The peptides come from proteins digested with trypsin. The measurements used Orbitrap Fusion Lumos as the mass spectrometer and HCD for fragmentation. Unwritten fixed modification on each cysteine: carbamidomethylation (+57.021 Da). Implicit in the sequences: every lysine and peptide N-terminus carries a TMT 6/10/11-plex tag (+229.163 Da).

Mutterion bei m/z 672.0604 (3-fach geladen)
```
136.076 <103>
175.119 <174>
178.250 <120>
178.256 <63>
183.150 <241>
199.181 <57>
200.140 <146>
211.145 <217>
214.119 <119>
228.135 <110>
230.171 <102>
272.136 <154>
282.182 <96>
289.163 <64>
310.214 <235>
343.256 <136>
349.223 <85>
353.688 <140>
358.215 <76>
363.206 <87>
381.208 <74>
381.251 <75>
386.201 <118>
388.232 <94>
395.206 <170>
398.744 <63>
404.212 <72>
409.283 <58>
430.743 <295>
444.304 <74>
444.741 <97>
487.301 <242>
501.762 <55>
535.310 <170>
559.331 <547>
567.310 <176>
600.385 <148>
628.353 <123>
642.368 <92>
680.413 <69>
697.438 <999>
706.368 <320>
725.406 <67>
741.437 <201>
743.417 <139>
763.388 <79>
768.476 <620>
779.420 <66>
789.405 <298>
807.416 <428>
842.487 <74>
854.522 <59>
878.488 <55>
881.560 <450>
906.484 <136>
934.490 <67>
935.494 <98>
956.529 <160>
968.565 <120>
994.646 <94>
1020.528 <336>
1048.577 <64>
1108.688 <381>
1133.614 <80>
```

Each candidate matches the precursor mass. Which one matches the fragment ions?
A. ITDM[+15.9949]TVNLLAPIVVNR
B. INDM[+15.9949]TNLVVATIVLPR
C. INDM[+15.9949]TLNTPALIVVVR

The answer is ITDM[+15.9949]TVNLLAPIVVNR, option A. In terms of matched b and y ions, the counts are 19 for A, 2 for B and 2 for C.

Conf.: secure, 99%
Ion assignments:
mz,ion
175.12,y(1) +R
289.16,y(2) +N
388.23,y(3) +V
487.30,y(4) +V
600.39,y(5) +I
697.44,y(6) +P
349.22,y(6)^2
768.48,y(7) +A
881.56,y(8) +L
994.65,y(9) +L
1108.69,y(10) +N
343.26,b(1) +I
444.30,b(2) +T
559.33,b(3) +D
706.37,b(4) +M[+15.9949]
807.42,b(5) +T
906.48,b(6) +V
1020.53,b(7) +N
1133.61,b(8) +L
272.14,y(2)-NH3
680.41,y(6)-NH3
642.37,b(4)-CH4SO
743.42,b(5)-CH4SO
789.41,b(5)-H2O
842.49,b(6)-CH4SO
956.53,b(7)-CH4SO
779.42,a(5)
878.49,a(6)
183.15,internal PI-CO
200.14,internal NL-CO
211.15,internal PI
214.12,internal VN
228.14,internal NL
282.18,internal LAP
310.21,internal PIV
381.25,internal APIV
409.28,internal PIVV
230.17,intact tag